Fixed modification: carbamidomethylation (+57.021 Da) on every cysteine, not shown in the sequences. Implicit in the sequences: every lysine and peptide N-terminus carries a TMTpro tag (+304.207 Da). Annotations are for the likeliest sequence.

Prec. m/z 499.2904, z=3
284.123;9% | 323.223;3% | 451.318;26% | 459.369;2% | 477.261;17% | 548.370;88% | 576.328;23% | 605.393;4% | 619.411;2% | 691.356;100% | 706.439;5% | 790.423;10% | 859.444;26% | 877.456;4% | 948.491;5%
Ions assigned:
y(1)+ +K: 451.318
y(2)+ +P: 548.370
y(3)+ +A: 619.411
y(4)+ +S: 706.439
b(2)+ +GD: 477.261
b(3)+ +V: 576.328
b(4)+ +D: 691.356
b(5)+ +V: 790.423
b(6)+ +S: 877.456
b(7)+ +A: 948.491
b(6)-H2O+: 859.444
Plausible peptides:
1. GDVDVSAPK [almost certain, 98%]
Modifications: only the fixed ones
Chemical formula: C53[13C]14H112N12[15N]4O21
Calculated mass: 1494.8539 Da
Precursor mass error: -3.0 ppm
Intensity explained: 95%
Cleavages seen: 7 of 8
Protein match: Neuroblast differentiation-associated protein AHNAK (AHNAK, Q09666)
Position in protein: 2328-2336
Protein's organism: Homo sapiens

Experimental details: Organism(s): Homo sapiens. The sample: run type: fraction series; extract: whole proteome (no phospho-enrichment); tmt channels: vehicle (DMSO) or ALK inhibitor (AL1), monoculture or coculture with fibroblasts, 4 replicates each; fraction: 10. The protease used was trypsin. For these measurements the instrument was Q Exactive.